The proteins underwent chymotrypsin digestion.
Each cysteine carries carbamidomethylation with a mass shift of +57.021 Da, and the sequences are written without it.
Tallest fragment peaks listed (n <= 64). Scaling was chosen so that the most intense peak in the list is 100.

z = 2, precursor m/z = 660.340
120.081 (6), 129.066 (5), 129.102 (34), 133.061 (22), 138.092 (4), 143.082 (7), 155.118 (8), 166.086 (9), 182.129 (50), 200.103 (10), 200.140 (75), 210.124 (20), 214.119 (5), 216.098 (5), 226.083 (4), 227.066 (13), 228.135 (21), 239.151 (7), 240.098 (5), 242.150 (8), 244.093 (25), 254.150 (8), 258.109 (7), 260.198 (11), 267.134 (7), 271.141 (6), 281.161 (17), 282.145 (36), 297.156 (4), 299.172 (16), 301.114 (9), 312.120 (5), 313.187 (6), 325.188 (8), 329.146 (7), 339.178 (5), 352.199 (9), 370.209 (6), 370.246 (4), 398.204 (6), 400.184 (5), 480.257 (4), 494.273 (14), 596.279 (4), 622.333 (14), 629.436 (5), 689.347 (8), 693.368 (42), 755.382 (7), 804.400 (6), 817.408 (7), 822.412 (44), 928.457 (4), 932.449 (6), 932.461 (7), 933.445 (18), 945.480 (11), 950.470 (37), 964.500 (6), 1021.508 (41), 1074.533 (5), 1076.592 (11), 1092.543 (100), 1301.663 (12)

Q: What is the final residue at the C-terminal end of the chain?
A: The residue is phenylalanine (F).

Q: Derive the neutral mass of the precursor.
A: Using (m/z − 1.00728) × 2, the mass is 1318.665 Da.

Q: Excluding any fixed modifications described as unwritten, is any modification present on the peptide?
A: No reportable modification.

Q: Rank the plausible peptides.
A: QVAAQEAQRATF
Estimated confidence: secure

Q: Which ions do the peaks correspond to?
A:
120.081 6 immonium F
129.066 5 unassigned
129.102 34 unassigned
133.061 22 unassigned
138.092 4 unassigned
143.082 7 int. AA
155.118 8 unassigned
166.086 9 y1
182.129 50 unassigned
200.103 10 int. AQ
200.140 75 a2
210.124 20 b2-H2O
214.119 5 unassigned
216.098 5 unassigned
226.083 4 unassigned
227.066 13 unassigned
228.135 21 b2
239.151 7 unassigned
240.098 5 int. QE-H2O
242.150 8 int. VAA
244.093 25 unassigned
254.150 8 unassigned
258.109 7 int. QE
260.198 11 unassigned
267.134 7 y2
271.141 6 int. AAQ
281.161 17 b3-H2O
282.145 36 b3-NH3
297.156 4 unassigned
299.172 16 b3
301.114 9 unassigned
312.120 5 unassigned
313.187 6 unassigned
325.188 8 unassigned
329.146 7 int. AQE
339.178 5 unassigned
352.199 9 b4-H2O
370.209 6 b4
370.246 4 unassigned
398.204 6 unassigned
400.184 5 int. AAQE
480.257 4 b5-H2O
494.273 14 y4
596.279 4 unassigned
622.333 14 y5
629.436 5 unassigned
689.347 8 unassigned
693.368 42 y6
755.382 7 unassigned
804.400 6 y7-H2O
817.408 7 unassigned
822.412 44 y7
928.457 4 unassigned
932.449 6 unassigned
932.461 7 y8-H2O
933.445 18 y8-NH3
945.480 11 unassigned
950.470 37 y8
964.500 6 b9-H2O
1021.508 41 y9
1074.533 5 y10-H2O
1076.592 11 unassigned
1092.543 100 y10
1301.663 12 unassigned